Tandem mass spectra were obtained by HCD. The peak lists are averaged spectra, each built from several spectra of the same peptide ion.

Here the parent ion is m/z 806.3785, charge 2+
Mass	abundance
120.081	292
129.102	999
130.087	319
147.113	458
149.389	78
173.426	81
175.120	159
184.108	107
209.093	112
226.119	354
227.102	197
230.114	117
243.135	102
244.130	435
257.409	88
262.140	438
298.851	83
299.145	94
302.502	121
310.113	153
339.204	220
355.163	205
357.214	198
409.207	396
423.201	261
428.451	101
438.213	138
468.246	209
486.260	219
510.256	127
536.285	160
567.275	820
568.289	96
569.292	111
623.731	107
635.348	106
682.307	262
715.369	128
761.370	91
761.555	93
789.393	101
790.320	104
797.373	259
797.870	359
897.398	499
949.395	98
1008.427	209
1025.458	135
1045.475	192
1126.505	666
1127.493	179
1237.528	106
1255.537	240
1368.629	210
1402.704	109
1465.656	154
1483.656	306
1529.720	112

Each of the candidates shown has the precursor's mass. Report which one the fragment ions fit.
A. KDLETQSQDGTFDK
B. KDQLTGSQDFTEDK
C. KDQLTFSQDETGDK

Option A.

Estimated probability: 0.99
Fragment ions: imm. F 120.081; y_1-H2O 129.102; y_1-NH3 130.087; y_1 147.113; b_2-H2O 226.119; b_2-NH3 227.102; TQ internal 230.114; LE internal 243.135; b_2 244.130; y_2 262.140; b_3-H2O 339.204; b_3 357.214; y_3 409.207; b_4-H2O 468.246; b_4 486.260; y_4 510.256; y_5 567.275; b_5-H2O 569.292; y_6 682.307; b_6 715.369; precursor-H2O^2 797.373; precursor-NH3^2 797.870; y_8 897.398; y_9-NH3 1008.427; y_9 1025.458; b_9 1045.475; y_10 1126.505; y_10 M+1 1127.493; y_11-H2O 1237.528; y_11 1255.537; y_12 1368.629; b_13 1465.656; y_13 1483.656